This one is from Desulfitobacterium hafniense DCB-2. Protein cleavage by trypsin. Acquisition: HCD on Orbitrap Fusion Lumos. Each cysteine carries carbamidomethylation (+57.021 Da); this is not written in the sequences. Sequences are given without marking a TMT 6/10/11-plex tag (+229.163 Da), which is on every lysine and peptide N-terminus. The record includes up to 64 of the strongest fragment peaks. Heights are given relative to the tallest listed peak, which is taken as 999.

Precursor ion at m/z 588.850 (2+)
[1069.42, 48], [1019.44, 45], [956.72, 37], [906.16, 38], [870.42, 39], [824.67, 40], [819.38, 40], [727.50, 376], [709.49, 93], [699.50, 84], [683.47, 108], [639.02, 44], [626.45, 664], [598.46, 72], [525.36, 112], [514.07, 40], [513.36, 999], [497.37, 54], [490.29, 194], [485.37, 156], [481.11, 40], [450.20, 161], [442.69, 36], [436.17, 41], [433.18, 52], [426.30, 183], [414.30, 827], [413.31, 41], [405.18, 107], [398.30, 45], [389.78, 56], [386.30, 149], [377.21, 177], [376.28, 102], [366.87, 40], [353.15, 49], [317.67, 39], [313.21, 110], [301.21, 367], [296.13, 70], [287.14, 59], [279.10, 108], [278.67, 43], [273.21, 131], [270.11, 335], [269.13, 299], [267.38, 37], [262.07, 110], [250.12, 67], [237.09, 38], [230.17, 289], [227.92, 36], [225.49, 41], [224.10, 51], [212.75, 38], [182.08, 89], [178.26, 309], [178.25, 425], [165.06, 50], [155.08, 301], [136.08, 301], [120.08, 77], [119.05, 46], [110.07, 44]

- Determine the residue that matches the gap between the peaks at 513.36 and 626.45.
  Difference 113.09, in line with leucine or isoleucine (L/I) (residue mass 113.08).

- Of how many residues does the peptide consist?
  9 amino acid residues.

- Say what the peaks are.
  182.08,y1
296.13,y2
353.15,y3
450.20,y4
301.21,b1
414.30,b2
513.36,b3
626.45,b4
727.50,b5
279.10,y2-NH3
433.18,y4-NH3
709.49,b5-H2O
273.21,a1
386.30,a2
485.37,a3
598.46,a4
699.50,a5
155.08,internal-PG
269.13,internal-PGN
136.08,imm. Y
230.17,intact tag

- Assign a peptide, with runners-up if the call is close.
  AIVLTPGNY (99%)

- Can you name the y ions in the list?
  y1, y2, y3 and y4.